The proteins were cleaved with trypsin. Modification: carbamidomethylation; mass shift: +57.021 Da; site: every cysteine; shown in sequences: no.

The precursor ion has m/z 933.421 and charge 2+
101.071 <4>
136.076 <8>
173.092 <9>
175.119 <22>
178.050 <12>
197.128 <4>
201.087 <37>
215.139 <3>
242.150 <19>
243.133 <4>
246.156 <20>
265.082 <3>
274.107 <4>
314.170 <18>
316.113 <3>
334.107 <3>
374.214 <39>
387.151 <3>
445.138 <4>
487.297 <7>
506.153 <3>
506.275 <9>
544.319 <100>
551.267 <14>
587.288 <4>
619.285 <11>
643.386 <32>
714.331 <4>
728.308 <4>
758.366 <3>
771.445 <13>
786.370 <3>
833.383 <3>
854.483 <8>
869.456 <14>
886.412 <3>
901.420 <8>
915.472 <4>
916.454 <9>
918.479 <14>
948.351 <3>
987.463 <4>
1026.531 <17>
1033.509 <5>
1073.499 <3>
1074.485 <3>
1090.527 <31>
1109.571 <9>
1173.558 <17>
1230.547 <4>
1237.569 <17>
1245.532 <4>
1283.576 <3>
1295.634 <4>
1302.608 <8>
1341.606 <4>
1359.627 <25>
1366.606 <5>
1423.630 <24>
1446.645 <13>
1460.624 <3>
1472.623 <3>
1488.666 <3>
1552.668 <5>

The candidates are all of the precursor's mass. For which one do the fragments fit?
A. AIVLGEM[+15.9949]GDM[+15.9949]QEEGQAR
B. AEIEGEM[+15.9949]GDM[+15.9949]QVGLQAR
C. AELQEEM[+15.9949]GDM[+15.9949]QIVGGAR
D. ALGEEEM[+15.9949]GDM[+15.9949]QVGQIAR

The answer is B, AEIEGEM[+15.9949]GDM[+15.9949]QVGLQAR. b and y ions with a match: 3 for A, 19 for B, 6 for C and 14 for D.

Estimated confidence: very high, 99%
Fragment ions: 544.319 is y5, 374.214 is y3, 201.087 is b2, 643.386 is y6, 1090.527 is y10, 1359.627 is y13-CH4SO, 1423.630 is y13, 175.119 is y1, 246.156 is y2, 242.150 is int(LQ), 314.170 is b3, 1173.558 is y11-CH4SO, 1026.531 is y10-CH4SO, 1237.569 is y11, 918.479 is y8, 771.445 is y7, 619.285 is y11 2+, 173.092 is a2, 901.420 is prec-CH4SO 2+, 854.483 is y8-CH4SO, 1302.608 is y12-CH4SO, 487.297 is y4, 1552.668 is y14, 1366.606 is y12, 1033.509 is y9, 243.133 is int(EI), 587.288 is y11-CH4SO 2+, 101.071 is Q immonium, 215.139 is int(EI-CO), 334.107 is int(GEM[+15.9949]), 833.383 is y15 2+, 1488.666 is y14-CH4SO, 316.113 is int(EGE), 948.351 is b9, 1073.499 is y10-NH3